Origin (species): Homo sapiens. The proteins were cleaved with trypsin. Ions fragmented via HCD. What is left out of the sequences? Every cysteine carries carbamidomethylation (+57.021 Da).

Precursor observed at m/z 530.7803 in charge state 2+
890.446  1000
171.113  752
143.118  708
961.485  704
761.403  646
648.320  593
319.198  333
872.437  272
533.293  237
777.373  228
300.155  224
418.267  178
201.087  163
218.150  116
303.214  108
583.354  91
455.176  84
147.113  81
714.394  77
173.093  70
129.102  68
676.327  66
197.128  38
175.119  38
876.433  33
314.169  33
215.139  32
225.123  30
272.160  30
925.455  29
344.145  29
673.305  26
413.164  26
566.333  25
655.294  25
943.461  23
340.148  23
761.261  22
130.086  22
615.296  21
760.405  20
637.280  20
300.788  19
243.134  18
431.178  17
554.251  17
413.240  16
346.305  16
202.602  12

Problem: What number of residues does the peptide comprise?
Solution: 10 residues long.

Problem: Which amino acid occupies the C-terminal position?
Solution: Lysine, K.

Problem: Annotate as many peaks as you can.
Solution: y_8 = 890.45, b_2 = 171.11, a_2 = 143.12, y_9 = 961.49, y_7 = 761.40, y_6 = 648.32, y_3 = 319.20, y_8-H2O = 872.44, y_5 = 533.29, b_3 = 300.16, y_4 = 418.27, internal AE = 201.09, y_2 = 218.15, y_1 = 147.11, internal TA = 173.09, y_1-H2O = 129.10, internal AEL = 314.17, internal EL-CO = 215.14, internal EL-H2O = 225.12, a_3 = 272.16, internal LN[Deamidated]D = 344.15, y_1-NH3 = 130.09, internal EL = 243.13, internal N[Deamidated]DVT = 431.18, b_4 = 413.24

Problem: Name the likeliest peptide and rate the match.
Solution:
1. VAELN[Deamidated]DVTAK | near certain, 99%

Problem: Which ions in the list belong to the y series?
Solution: y1, y2, y3, y4, y5, y6, y7, y8 and y9.

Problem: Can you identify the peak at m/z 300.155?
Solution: Ion b_3 is the peak at m/z 300.155: the first 3 residues (VAE), charge 1+.